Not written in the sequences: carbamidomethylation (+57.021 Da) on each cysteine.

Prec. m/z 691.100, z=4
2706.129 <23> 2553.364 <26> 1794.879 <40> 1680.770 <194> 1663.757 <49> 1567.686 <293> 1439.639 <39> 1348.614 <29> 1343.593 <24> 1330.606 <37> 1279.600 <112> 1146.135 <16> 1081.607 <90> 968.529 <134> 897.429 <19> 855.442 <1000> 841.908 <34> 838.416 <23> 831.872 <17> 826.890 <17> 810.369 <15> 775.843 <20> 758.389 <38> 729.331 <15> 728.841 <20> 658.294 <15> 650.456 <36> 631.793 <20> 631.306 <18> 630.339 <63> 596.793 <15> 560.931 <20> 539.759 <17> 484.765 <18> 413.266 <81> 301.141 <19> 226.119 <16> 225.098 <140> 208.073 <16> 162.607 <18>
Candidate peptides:
1. SHPIKNTNDANSCQIIIPQNQVNR, fairly high
PTMs: only the fixed ones; Formula: C114H189N39O39S; Monoisotopic mass: 2760.3726 Da; Observed mass: 2760.371 Da; Cleavage: one end was not made by the enzyme; Residues the ladder does not order: S1-H2, P3-A10, N20-R24
Ion assignments: 225.10 b2; 226.12 int. PQ; 484.77 y8^2; 539.76 b10^2; 560.93 b15^3; 596.79 b11^2; 630.34 y5; 631.31 b12-H2O^2; 631.79 b12-NH3^2; 758.39 y6; 775.84 b14-NH3^2; 831.87 b15-H2O^2; 838.42 y7-NH3; 855.44 y7; 897.43 b16^2; 968.53 y8; 1081.61 y9; 1279.60 b12; 1439.64 b13; 1567.69 b14; 1663.76 b15-NH3; 1680.77 b15

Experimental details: Sample species: Carassius carassius. The sample: material: brain; extract: phosphopeptides (TiO2 enrichment). The digesting enzyme was trypsin. The instrument was Q Exactive.